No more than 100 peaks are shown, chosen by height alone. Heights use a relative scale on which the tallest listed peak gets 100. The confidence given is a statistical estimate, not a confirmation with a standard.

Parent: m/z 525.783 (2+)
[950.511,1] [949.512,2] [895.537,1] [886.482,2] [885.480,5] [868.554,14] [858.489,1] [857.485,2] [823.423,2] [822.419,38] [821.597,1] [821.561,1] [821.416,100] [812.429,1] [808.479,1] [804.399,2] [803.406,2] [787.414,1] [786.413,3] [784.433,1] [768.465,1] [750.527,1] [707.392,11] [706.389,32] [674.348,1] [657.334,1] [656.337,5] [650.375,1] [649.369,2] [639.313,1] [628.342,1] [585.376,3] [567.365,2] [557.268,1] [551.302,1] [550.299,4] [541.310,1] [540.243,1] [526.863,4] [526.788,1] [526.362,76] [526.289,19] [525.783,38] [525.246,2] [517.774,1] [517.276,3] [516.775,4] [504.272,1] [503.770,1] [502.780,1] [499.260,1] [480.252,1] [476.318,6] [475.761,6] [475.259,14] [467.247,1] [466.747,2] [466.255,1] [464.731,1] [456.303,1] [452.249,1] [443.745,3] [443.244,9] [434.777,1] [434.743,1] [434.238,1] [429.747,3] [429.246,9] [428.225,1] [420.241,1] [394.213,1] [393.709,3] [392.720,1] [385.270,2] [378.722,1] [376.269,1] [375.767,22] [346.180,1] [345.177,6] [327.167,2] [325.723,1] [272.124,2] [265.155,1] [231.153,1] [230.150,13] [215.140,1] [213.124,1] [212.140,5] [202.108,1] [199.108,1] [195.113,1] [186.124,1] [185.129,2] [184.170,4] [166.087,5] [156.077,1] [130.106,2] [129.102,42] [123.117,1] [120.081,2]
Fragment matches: y(1) (166.09); y(2) (265.16); y(4) (550.30); y(5) (649.37); y(6) (706.39); y(7) (821.42); y(8) (949.51); y(8)++ (475.26); b(2) (230.15); b(3) (345.18); b(7) (786.41); b(7)++ (393.71); b(8) (885.48); b(8)++ (443.24); y(7)-H2O (803.41); y(8)-H2O++ (466.26); y(8)-NH3++ (466.75); b(2)-H2O (212.14); b(2)-NH3 (213.12); b(3)-H2O (327.17); b(8)-H2O++ (434.24); a(8) (857.49); prec-H2O++ (516.78); prec++ (525.78); int. DGV (272.12); int. DGVR (428.23); F immonium (120.08); b(2) M+1 (231.15); b(3) M+1 (346.18); b(7)++ M+1 (394.21); b(8)-H2O++ M+1 (434.74); b(8)++ M+1 (443.75); y(8)-NH3++ M+1 (467.25); y(8)++ M+1 (475.76); prec-H2O++ M+1 (517.28); prec-H2O++ M+2 (517.77); prec++ M+1 (526.29); prec++ M+2 (526.79); y(4) M+1 (551.30); y(5) M+1 (650.38); y(6) M+1 (707.39); b(7) M+1 (787.41); y(7) M+1 (822.42); y(7) M+2 (823.42); a(8) M+1 (858.49); b(8) M+1 (886.48); y(8) M+1 (950.51)
Call: TKDGVREVF (very strong, 99%)
Modified residues: none; Elemental formula: C46H75N13O15; Theoretical neutral mass: 1049.5506 Da; Explained intensity: 60%; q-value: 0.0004; Neutral mass: 1049.551 Da; Order taken from the database: R6-E7

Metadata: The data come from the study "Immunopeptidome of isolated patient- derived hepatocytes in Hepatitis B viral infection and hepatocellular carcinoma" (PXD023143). The sample originates from Homo sapiens. Sample conditions: extract: HLA-I bound peptides (immunoprecipitation). No protease digestion was performed before the peptides were measured. Spectra were acquired by HCD fragmentation; the instrument was Orbitrap Fusion Lumos.